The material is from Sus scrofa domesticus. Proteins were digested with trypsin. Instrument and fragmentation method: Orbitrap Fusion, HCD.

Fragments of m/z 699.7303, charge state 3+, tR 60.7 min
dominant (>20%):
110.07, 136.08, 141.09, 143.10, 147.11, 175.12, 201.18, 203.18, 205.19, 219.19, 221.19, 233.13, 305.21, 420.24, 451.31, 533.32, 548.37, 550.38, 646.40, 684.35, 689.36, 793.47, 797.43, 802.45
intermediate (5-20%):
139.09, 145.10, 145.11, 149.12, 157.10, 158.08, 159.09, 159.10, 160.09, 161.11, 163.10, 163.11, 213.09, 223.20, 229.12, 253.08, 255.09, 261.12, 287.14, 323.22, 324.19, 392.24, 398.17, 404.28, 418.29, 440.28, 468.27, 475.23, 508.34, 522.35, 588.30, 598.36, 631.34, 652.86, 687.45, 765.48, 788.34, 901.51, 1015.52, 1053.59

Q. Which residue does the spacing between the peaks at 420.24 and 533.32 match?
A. The residue mass of leucine or isoleucine (L/I) is 113.08, which matches the gap of 113.08.

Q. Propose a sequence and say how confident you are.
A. [iTRAQ8plex]-DILFPYIEDHVK[iTRAQ8plex]
Reliability: 99%

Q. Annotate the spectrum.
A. 110.07 -> H immonium; 136.08 -> Y immonium; 392.24 -> a1; 420.24 -> b1; 451.31 -> y1; 533.32 -> b2; 550.38 -> y2; 646.40 -> b3; 652.86 -> y8^2; 687.45 -> y3; 765.48 -> a4; 793.47 -> b4; 1053.59 -> b6

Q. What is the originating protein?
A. Enolase-phosphatase 1 (A0A8D0RS86), residues 29 to 40; number of other genes with the same peptide: 8.

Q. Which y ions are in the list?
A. y1, y2, y3 and y8.

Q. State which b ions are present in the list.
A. b1, b2, b3, b4 and b6.

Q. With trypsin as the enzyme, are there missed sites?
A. Zero.